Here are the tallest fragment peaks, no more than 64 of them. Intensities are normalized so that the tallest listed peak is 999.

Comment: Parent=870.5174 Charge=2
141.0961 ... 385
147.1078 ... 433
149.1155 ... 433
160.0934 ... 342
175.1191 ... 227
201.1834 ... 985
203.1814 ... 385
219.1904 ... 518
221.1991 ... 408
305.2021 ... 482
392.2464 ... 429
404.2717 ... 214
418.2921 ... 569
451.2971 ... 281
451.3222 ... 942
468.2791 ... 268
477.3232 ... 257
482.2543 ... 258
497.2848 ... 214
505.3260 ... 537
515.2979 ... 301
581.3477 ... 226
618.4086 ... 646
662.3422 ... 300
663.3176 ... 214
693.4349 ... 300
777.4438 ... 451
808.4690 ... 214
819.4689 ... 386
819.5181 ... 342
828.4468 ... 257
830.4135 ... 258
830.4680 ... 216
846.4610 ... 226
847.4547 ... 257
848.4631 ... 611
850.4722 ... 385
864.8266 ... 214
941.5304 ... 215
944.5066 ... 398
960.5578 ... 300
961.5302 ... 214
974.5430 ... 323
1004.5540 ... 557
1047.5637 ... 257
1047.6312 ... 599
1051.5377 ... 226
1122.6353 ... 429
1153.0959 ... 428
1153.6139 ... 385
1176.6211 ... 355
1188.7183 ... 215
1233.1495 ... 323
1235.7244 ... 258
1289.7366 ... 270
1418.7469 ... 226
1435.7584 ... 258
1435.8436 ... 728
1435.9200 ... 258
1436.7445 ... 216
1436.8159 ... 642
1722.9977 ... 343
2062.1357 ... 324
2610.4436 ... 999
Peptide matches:
  [+304.2054]-SLLSNLDEIK[+304.2054] 99%
Elemental formula: C63[13C]14H134N18[15N]2O24
Monoisotopic mass: 1739.0290 Da
Mass error: -5.0 ppm
Explained intensity: 18%
Neutral mass: 1739.020 Da
Order not fixed by the main ion series: S4-L6
Assignments:
  451.3222 y1 +K[+304.2054]
  693.4349 y3 +EI
  808.4690 y4 +D
  1122.6353 y7 +SNL
  1235.7244 y8 +L
  392.2464 b1 +[+304.2054]-S
  505.3260 b2 +L
  618.4086 b3 +L
  1176.6211 b8
  1289.7366 b9 +I

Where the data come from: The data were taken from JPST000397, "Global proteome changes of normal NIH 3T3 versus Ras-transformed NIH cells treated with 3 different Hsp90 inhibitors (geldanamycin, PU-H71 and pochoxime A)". Organism(s): Mus musculus. Experimental condition: material: cultured fibroblast cells; time: 24 h treatment; medium: DMEM with 10% fetal bovine serum; mixed in run: normal NIH-3T3 and Ras-transformed NIH-3T3 cells treated with vehicle (DMSO), geldanamycin, PU-H71 or pochoxime A. Proteolysis: trypsin. Tandem mass spectra were obtained on TripleTOF 5600.